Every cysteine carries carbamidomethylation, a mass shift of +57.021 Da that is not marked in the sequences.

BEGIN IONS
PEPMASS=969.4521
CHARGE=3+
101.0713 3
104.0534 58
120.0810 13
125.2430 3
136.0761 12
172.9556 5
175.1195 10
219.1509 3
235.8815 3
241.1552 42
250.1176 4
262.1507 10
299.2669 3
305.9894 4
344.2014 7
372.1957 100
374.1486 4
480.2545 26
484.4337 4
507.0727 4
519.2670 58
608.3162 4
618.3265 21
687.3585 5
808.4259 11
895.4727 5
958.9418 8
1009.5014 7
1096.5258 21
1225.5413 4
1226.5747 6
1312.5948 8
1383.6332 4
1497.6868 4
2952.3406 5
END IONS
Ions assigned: [(175.1195, "y1 +R"), (262.1507, "y2 +S"), (480.2545, "y4 +FA"), (608.3162, "y5 +Q"), (808.4259, "y7 +SL"), (895.4727, "y8 +S"), (1009.5014, "y9 +N"), (1096.5258, "y10 +S"), (1312.5948, "y12 +SE"), (1383.6332, "y13 +A"), (1497.6868, "y14 +N"), (241.1552, "b2 +[Formyl]-VL"), (372.1957, "b3 +M"), (519.2670, "b4 +F"), (618.3265, "b5 +V"), (344.2014, "a3"), (374.1486, "int CVN"), (101.0713, "imm Q"), (104.0534, "imm M"), (120.0810, "imm F"), (136.0761, "imm Y")]
Plausible peptides:
  [Formyl]-VLMFVCVNPASYNASESNSSLQFASR (prob. 90%)
Modified residues: formylation on the N-terminus | Formula: C125H192N34O42S2 | Theoretical neutral mass: 2905.3375 Da | Mass error: -1.0 ppm | Explained intensity: 87% | Protein match: Kinesin-like protein (Tb10.61.1750, Q388B7) | Residues: 782-807 | Observed mass: 2905.334 Da | Stretches of unproven order: V1-L2, C6-Y12, S15-E16, S20-L21, F23-A24

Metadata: The biological material was derived from Trypanosoma brucei. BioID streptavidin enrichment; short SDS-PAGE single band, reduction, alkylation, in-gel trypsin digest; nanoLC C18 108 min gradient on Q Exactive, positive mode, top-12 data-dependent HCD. Protease used: trypsin. Mass spectrometer: Q Exactive. The peak lists were processed by MaxQuant, which moves fragments of known charge to their 1+ m/z.